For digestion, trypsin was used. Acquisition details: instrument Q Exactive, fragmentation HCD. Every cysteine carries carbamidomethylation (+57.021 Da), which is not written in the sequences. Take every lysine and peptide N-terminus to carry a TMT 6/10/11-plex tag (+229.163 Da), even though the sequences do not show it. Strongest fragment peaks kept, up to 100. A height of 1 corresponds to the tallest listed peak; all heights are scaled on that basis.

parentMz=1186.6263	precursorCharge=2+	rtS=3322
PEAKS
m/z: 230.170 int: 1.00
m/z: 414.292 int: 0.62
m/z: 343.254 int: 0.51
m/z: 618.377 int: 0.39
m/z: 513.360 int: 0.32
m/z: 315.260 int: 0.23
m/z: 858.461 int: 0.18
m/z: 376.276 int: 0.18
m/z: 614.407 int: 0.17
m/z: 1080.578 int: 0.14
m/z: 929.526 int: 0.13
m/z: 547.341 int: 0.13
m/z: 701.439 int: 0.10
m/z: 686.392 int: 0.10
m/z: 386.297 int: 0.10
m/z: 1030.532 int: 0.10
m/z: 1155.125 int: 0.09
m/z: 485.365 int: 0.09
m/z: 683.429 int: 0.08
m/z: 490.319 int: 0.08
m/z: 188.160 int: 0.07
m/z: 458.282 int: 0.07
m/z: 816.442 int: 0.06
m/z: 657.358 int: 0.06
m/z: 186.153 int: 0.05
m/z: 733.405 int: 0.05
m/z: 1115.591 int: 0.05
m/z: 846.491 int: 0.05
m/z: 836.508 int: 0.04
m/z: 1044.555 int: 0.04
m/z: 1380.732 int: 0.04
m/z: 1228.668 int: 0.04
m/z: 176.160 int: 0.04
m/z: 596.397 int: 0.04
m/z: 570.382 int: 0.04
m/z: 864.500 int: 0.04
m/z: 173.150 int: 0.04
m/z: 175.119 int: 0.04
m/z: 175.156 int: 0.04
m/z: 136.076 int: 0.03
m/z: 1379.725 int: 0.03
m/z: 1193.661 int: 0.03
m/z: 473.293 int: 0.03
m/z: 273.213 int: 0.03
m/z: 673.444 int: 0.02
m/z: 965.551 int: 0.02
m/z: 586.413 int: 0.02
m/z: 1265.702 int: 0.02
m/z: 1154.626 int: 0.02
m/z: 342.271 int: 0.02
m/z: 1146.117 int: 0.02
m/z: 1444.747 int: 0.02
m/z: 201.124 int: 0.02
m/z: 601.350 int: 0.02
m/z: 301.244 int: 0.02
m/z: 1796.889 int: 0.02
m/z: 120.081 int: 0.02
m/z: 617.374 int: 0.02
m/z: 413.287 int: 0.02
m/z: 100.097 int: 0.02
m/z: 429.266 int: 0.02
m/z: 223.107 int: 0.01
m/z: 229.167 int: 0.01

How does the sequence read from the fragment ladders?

Precursor m/z = 1186.6263, charge = 2+, neutral mass = 2371.238 Da.

The y series is read from the C-terminus and starts from water plus a proton (19.018):
y1 376.276: +357.258 = K(+229.16)
y2 490.319: +114.043 = N
y3 547.341: +57.022 = G
y4 618.377: +71.036 = A
y5 733.405: +115.028 = D
Spacing between the final y ion and MH+: 1638.84 = a gap, left open

b ladder, starting at 1.007 for a proton, read from the N-terminus:
b1 343.254: +342.247 = L/I with the terminal +229.16
b2 414.292: +71.038 = A
b3 513.360: +99.068 = V
b4 614.407: +101.047 = T
b5 701.439: +87.032 = S
b6 864.500: +163.061 = Y
b7 965.551: +101.051 = T
b8 1080.578: +115.027 = D
b9 1193.661: +113.083 = L/I
b 1379.725: +186.064 = a gap that fits W, or A + D, or E + G (order open)

The complement of y 733.405 lies 260.12 from b 1379.725: a gap that fits L/I + M(+15.99), or P + Y (order open)

What the steps support is LAVTSYTDL<gap 186.064><gap 260.12>DAGNK; they leave the rest open. Read L as L or I.

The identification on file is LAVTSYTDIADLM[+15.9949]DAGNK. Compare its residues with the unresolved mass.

186.064 = AD (calculated 186.064)
260.12 = LM[+15.9949] (calculated 260.119)
The whole peptide comes to 2371.235 Da, against 2371.238 measured.

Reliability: 99%
What each peak is:
m/z 230.170: cleaved tag
m/z 414.292: b(2)
m/z 343.254: b(1)
m/z 618.377: y(4)
m/z 513.360: b(3)
m/z 315.260: a(1)
m/z 376.276: y(1)
m/z 614.407: b(4)
m/z 1080.578: b(8)
m/z 929.526: y(7)-CH4SO
m/z 547.341: y(3)
m/z 701.439: b(5)
m/z 386.297: a(2)
m/z 485.365: a(3)
m/z 683.429: b(5)-H2O
m/z 490.319: y(2)
m/z 816.442: y(6)-CH4SO
m/z 733.405: y(5)
m/z 1115.591: y(9)-CH4SO
m/z 846.491: b(6)-H2O
m/z 836.508: a(6)
m/z 1044.555: y(8)-CH4SO
m/z 1380.732: b(11)+i
m/z 1228.668: y(10)-CH4SO
m/z 596.397: b(4)-H2O
m/z 864.500: b(6)
m/z 136.076: immonium Y
m/z 1379.725: b(11)
m/z 1193.661: b(9)
m/z 473.293: y(2)-NH3
m/z 673.444: a(5)
m/z 965.551: b(7)
m/z 586.413: a(4)
m/z 1154.626: parent-CH4SO^2
m/z 1444.747: y(12)-CH4SO
m/z 201.124: internal VT
m/z 601.350: y(4)-NH3